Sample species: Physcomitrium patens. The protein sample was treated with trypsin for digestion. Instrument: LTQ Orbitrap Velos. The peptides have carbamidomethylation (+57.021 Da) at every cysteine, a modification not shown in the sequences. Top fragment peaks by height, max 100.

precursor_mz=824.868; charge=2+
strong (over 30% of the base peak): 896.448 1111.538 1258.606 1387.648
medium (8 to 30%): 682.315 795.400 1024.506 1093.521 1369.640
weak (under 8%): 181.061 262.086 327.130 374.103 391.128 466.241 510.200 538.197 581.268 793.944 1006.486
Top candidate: NM(+15.99)EFSQTITDYQR
Confidence in the match: 99%
Next best: n/a
Elemental formula: C69H105N19O26S
Calculated mass: 1647.7199 Da
Intensity explained: 98%
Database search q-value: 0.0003
From protein: Uncharacterized protein (LOC112285301, A0A2K1K6J9)
Position in protein: 751-763
Precursor neutral mass: 1647.721 Da
Stretches of unproven order: N1-M2, Y11-R13
Fragment assignments: y9 at 1111.538 | y11 at 1387.648 | y10 at 1258.606 | y7 at 896.448 | y8 at 1024.506 | y5 at 682.315 | y6 at 795.400 | y11-H2O at 1369.640 | y9-H2O at 1093.521 | y8-H2O at 1006.486 | b3 at 391.128 | y3 at 466.241 | b2 at 262.086 | y4 at 581.268 | a4 at 510.200 | b4 at 538.197 | b3-NH3 at 374.103 | b3-CH4SO at 327.130